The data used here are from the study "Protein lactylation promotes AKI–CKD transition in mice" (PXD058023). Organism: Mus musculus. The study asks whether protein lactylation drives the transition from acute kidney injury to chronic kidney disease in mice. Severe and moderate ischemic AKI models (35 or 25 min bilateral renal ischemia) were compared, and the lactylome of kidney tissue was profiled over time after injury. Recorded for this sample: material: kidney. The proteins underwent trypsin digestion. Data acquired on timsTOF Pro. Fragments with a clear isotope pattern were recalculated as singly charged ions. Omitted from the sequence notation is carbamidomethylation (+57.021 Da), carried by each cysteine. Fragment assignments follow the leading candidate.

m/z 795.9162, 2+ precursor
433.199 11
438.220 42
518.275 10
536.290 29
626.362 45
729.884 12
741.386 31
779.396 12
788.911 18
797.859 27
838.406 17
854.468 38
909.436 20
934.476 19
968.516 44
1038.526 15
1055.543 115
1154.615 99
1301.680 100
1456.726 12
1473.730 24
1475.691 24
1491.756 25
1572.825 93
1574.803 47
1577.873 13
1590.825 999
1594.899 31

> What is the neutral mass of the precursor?
Using (m/z − 1.00728) × 2, the mass is 1589.818 Da.

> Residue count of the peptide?
Its length is 14 residues.

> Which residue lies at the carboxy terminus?
Residue: lysine (K).

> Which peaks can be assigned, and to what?
1590.825,precursor
1055.543,y10
1301.680,y12
1154.615,y11
626.362,y6
968.516,y9
854.468,y8
741.386,y7
536.290,b4
1491.756,y13
1473.730,y13-H2O
1038.526,y10-NH3
518.275,b4-H2O

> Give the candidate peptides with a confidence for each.
VW[Trp->Kynurenin]FVSNIDGTHIAK
Reliability: 0.90

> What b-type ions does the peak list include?
b4.

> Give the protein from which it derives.
Glucose-6-phosphate isomerase (Gpi, P06745), residues 181 to 194; it is shared, with other genes numbering 1.